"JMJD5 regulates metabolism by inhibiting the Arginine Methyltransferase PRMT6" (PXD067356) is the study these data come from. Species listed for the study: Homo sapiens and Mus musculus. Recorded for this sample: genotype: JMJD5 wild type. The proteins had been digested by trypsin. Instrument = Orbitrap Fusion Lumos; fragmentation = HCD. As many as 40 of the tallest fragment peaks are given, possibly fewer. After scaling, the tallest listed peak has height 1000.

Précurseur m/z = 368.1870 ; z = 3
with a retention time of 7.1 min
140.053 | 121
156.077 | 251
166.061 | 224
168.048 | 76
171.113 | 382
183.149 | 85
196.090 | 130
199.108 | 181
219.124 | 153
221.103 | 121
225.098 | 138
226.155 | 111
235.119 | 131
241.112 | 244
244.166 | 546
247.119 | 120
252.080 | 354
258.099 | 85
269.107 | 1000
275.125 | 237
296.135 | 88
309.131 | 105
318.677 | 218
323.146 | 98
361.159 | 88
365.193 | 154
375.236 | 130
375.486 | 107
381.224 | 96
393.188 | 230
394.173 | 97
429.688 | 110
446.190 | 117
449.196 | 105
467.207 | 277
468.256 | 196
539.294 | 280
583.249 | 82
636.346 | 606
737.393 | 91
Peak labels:
244.166  y2+
381.224  y3+
468.256  y4+
539.294  y5+
636.346  y6+
318.677  y6++
737.393  y7+
269.107  b2+
467.207  b4+
226.155  y2-H2O+
449.196  b4-H2O+
241.112  a2+
171.113  PT-CO internal
199.108  PT internal
225.098  SH internal
235.119  HP internal
296.135  ASH internal
393.188  PASH internal
Peptide candidates:
* MHPTPASHPK (0.99)
Calculated monoisotopic mass: 1101.5389 Da
Share of listed intensity explained: 62%
Bond coverage: 7 of 9
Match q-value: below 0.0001
Observed mass: 1101.539 Da
Residues whose order the peaks leave open: M1-H2, P9-K10